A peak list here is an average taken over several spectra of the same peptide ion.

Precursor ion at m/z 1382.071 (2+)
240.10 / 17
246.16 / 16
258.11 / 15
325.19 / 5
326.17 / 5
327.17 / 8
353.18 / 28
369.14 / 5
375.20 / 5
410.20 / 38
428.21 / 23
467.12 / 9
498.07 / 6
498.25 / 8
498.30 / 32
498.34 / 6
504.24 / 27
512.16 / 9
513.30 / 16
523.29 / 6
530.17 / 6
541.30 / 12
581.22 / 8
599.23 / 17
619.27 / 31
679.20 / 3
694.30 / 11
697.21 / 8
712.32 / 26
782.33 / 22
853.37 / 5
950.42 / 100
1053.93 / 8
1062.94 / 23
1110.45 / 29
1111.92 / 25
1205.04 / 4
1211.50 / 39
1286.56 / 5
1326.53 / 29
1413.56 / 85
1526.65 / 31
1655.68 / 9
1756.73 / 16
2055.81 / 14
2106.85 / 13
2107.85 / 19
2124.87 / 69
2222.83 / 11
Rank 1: EQLGLPS[+79.9663]SDTEISDTC[+57.0215]PAYDEEAR (60%) / EQLGLPSS[+79.9663]DTEISDTC[+57.0215]PAYDEEAR (35%)
Organism: Escherichia coli
Matched peaks for the leading candidate: 950.42 [y8], 1413.56 [y12], 2124.87 [y19-H3PO4], 1211.50 [y10], 410.20 [b4-H2O], 619.27 [y5], 1526.65 [y13], 1110.45 [y9], 1326.53 [y11], 353.18 [b3-H2O], 504.24 [y4], 1111.92 [y19²⁺], 1062.94 [y19-H3PO4²⁺], 428.21 [b4], 782.33 [y6], 240.10 [b2-H2O], 513.30 [a5], 1756.73 [y15], 246.16 [y2], 258.11 [b2], 541.30 [b5], 2222.83 [y19], 1655.68 [y14], 467.12 [internal PS[+79.9663]SD], 697.21 [internal PS[+79.9663]SDTE], 523.29 [b5-H2O], 853.37 [y7], 375.20 [y3]

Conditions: The sample was prepared from Escherichia coli. Ions fragmented via HCD.